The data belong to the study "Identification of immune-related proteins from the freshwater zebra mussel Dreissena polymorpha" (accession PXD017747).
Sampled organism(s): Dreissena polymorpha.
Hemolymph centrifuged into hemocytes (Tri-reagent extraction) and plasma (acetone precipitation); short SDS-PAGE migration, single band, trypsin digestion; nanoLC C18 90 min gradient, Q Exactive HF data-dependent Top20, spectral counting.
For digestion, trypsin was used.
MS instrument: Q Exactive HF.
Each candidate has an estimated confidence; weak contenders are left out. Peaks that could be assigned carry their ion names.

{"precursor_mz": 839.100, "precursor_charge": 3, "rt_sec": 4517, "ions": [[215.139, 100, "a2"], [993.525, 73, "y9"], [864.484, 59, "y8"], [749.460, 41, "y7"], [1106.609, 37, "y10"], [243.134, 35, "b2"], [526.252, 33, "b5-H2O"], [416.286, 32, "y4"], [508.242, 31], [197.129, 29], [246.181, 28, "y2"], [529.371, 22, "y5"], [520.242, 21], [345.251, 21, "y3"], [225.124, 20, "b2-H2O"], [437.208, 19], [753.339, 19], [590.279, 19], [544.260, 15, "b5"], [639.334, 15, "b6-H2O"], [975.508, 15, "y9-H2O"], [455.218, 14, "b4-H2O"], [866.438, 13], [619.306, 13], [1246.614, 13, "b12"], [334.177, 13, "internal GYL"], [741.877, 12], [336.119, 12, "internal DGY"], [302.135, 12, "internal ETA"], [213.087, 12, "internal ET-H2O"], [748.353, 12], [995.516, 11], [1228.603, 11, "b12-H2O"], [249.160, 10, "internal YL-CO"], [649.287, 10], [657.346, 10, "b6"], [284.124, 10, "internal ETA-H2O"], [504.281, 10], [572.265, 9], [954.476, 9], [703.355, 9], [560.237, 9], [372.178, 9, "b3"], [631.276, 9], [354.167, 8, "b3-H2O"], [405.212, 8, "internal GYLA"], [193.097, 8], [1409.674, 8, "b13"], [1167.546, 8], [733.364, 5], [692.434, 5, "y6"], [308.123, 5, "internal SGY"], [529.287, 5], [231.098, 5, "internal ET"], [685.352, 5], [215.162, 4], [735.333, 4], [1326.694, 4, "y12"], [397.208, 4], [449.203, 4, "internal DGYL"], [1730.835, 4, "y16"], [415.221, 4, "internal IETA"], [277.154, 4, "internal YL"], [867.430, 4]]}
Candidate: EIETAIKSETSGYLEDGYLAVVK
Reliability: 99%
Modifications: none; Calculated mass: 2514.2741 Da; Intensity explained: 70%; Bonds covered: 16 of 22; Protein match: Annexin (DPMN_098065, A0A9D4R6A9); Protein's organism: Dreissena polymorpha; Measured neutral mass: 2514.278 Da; Order taken from the database: E1-I2, T4-A5, S8-S11, V22-K23